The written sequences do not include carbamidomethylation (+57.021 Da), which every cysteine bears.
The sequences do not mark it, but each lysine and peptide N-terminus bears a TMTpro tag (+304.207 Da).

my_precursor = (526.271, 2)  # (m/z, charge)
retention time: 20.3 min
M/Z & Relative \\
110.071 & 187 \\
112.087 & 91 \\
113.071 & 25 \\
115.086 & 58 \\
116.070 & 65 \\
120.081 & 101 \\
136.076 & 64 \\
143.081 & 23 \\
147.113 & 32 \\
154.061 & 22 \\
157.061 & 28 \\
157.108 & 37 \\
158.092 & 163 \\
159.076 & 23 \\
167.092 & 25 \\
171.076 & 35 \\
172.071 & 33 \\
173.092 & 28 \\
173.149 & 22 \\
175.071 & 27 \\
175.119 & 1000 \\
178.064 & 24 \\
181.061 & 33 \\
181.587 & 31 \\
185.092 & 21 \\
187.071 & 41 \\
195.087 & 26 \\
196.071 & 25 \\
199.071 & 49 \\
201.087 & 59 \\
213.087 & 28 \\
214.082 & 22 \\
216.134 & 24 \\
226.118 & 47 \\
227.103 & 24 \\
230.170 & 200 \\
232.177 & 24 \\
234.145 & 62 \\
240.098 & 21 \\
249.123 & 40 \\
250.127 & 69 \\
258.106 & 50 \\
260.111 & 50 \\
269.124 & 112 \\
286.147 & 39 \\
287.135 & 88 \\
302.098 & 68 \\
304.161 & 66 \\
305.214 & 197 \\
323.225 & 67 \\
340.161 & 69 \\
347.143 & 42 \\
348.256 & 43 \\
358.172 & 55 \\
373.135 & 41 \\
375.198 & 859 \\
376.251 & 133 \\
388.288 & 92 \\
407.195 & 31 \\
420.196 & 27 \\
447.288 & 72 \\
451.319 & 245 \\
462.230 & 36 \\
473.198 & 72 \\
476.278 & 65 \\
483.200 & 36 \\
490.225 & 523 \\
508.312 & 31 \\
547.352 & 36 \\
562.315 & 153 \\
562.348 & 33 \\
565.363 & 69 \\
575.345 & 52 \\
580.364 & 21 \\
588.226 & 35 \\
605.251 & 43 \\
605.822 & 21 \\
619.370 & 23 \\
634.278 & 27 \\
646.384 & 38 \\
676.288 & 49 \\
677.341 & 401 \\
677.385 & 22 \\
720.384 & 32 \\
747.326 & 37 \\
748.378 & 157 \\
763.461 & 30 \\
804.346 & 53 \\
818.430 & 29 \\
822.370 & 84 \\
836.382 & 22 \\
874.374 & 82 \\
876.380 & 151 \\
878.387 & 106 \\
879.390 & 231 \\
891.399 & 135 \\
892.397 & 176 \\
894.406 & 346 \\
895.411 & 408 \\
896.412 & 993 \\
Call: AADDAER
Assignment confidence: 0.99
Mods: only the fixed ones
Calculated monoisotopic mass: 1050.5266 Da
Protein match: Casein kinase I isoform delta (Csnk1d, Q9DC28)
Location: 300-306
Taxon: Mus musculus
Order taken from the database: none
Matched peaks:
175.12 y1
304.16 y2
375.20 y3
490.23 y4
605.25 y5
676.29 y6
376.25 b1
447.29 b2
562.32 b3
677.34 b4
748.38 b5
157.11 y1-H2O
158.09 y1-NH3
286.15 y2-H2O
287.14 y2-NH3
358.17 y3-NH3
473.20 y4-NH3
588.23 y5-NH3
348.26 a1
720.38 a5
302.10 internal ADD
373.14 internal ADDA
112.09 R-NH3 immonium
305.21 whole tag

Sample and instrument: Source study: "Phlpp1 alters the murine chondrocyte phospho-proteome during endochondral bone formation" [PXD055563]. The sample was taken from Mus musculus. The sample: material: chondrocytes; extract: total protein (unenriched); fraction: 04. Digestion of the proteins employed trypsin. Data were collected on Orbitrap Fusion Lumos.